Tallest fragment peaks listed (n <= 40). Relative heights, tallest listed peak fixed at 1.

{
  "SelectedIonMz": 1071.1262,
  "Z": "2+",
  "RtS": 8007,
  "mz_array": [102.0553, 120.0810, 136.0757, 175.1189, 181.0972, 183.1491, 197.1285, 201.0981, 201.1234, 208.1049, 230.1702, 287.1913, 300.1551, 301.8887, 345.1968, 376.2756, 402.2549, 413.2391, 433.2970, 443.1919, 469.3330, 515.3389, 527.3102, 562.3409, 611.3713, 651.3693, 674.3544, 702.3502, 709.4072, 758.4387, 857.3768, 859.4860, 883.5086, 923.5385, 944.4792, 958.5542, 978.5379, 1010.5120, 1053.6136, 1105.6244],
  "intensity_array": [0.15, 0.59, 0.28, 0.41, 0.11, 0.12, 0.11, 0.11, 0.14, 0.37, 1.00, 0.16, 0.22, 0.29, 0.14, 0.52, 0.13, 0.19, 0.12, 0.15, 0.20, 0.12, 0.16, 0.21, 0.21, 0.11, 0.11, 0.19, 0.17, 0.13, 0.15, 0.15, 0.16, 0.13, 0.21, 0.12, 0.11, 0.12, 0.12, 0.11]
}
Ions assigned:
  376.2756 y1
  562.3409 y3
  709.4072 y4
  923.5385 y6
  287.1913 b1
  611.3713 b4
  758.4387 b5
  859.4860 b6
  958.5542 b7
  1105.6244 b8
  469.3330 a3
  102.0553 imm. E
  120.0810 imm. F
  230.1702 cleaved tag
Top hit: (tmt)-GPINFTVFLTLFGEK(tmt)
How sure: 99%
Monoisotopic mass: 2140.2338 Da
Bonds covered: 10 of 14
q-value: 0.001
Source protein: Myosin regulatory light chain 2, atrial isoform (Myl7, Q9QVP4)
Residues: 83-97
Neutral mass: 2140.238 Da

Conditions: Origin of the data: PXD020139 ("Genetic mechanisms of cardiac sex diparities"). Taxon: Mus musculus. The sample: material: heart; mixed conditions: sexes and strains or genotypes in one TMT set; fraction: 3. Digestion of the proteins employed trypsin. Tandem mass spectra were obtained on Q Exactive HF by means of HCD fragmentation.